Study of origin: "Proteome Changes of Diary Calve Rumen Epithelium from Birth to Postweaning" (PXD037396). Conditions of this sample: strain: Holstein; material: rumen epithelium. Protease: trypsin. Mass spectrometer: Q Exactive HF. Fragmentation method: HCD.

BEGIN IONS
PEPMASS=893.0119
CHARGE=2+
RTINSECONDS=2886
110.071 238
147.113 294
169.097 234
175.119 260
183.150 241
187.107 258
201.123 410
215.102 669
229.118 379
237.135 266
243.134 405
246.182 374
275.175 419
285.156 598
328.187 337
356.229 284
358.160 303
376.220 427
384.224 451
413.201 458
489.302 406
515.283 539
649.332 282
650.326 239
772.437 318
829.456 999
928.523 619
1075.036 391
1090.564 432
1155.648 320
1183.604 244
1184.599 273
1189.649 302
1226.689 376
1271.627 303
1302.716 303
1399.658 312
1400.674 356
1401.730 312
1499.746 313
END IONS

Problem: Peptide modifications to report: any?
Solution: No modification to report.

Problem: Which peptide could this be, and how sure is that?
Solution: GLNVVLVDGTTGAVLTQK [almost certain, 99%]

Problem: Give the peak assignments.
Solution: y1 147.113, y2 275.175, b3 285.156, internal LVD 328.187, a4 356.229, y3 376.220, b4 384.224, y4 489.302, y11 1090.564, y12 1189.649, y13 1302.716

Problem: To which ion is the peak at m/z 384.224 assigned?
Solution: The ion b4 accounts for m/z 384.224: the first 4 residues (GLNV), charge 1+.